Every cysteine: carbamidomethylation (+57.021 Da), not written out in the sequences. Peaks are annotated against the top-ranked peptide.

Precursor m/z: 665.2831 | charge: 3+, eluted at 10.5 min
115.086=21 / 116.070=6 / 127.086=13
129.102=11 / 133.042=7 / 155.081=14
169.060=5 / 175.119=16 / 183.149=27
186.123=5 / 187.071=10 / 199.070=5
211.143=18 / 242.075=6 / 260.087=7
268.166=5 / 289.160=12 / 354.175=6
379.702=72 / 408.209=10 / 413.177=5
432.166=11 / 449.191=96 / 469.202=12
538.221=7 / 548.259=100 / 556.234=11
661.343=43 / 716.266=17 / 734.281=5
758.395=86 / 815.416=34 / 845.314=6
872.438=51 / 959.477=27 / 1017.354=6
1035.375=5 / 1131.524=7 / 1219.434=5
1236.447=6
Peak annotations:
m/z 127.086: int. GP-CO
m/z 133.042: imm(C(cam))
m/z 155.081: int. GP
m/z 169.060: b2-H2O
m/z 175.119: y1
m/z 183.149: int. PL-CO
m/z 186.123: int. GK
m/z 187.071: b2
m/z 211.143: int. PL
m/z 242.075: int. GDS-H2O
m/z 260.087: int. GDS
m/z 268.166: int. GPL
m/z 289.160: y2
m/z 354.175: b4-H2O
m/z 379.702: y6++
m/z 408.209: y7++
m/z 432.166: b8++
m/z 449.191: y3
m/z 469.202: b5-H2O
m/z 548.259: y4
m/z 556.234: b6-H2O
m/z 661.343: y5
m/z 716.266: b7-H2O
m/z 734.281: b7
m/z 758.395: y6
m/z 815.416: y7
m/z 845.314: b8-H2O
m/z 872.438: y8
m/z 959.477: y9
m/z 1017.354: b10-H2O
m/z 1035.375: b10
m/z 1131.524: y11
m/z 1236.447: b13
Assignment: EGGKDSCEGDSGGPLVCNR [very high, 99%]
Mods: only the fixed ones; Elemental formula: C76H124N26O33S2; From protein: Kallikrein-13 (KLK13, Q9UKR3); Position in protein: 208-226; Protein's organism: Homo sapiens; Stretches of unproven order: E1-G2, G3-C7, G9-D10

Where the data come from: The specimen is from Homo sapiens. The enzyme used for digestion was trypsin. The data were collected using HCD fragmentation.